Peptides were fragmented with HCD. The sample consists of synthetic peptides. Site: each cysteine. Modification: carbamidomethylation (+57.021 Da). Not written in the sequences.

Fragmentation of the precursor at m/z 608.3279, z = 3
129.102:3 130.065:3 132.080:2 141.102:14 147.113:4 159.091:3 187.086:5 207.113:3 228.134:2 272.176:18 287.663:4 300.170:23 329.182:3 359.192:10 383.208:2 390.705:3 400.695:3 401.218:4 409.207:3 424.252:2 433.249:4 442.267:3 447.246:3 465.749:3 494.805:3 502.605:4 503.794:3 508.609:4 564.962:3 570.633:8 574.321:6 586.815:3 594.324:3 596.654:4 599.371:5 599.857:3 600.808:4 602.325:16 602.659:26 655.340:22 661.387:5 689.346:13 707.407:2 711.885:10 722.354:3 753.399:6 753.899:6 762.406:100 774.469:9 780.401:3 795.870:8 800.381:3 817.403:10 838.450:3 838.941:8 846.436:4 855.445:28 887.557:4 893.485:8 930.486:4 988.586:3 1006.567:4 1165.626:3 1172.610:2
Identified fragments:
129.10 y1-18
147.11 y1
159.09 imm W
272.18 a2
287.66 y5^2+
300.17 b2
359.19 y3
383.21 b3-18
390.71 b6^2+
400.70 y7-17^2+
401.22 b3
409.21 y7^2+
447.25 b7^2+
465.75 y8^2+
503.79 b8^2+
508.61 y13^3+
570.63 y14^3+
574.32 y5
586.82 y10^2+
602.33 p-18^3+
602.66 p-17^3+
655.34 y11^2+
689.35 y6
711.89 y12^2+
753.40 y13-18^2+
753.90 y13-17^2+
762.41 y13^2+
780.40 b6
800.38 y7-17
817.40 y7
838.94 b14^2+
846.44 y14-18^2+
855.45 y14^2+
893.49 b7
930.49 y8
1006.57 b8
1172.61 y10
Leading candidate: LWTIHELLQDSKPDK
Confidence: 0.99
Modifications: none
Formula: C83H131N21O25
Matched intensity: 77%
Cleavages seen: 12 of 14
Neutral mass: 1821.962 Da
Order not shown by the fragments: S11-K12, P13-D14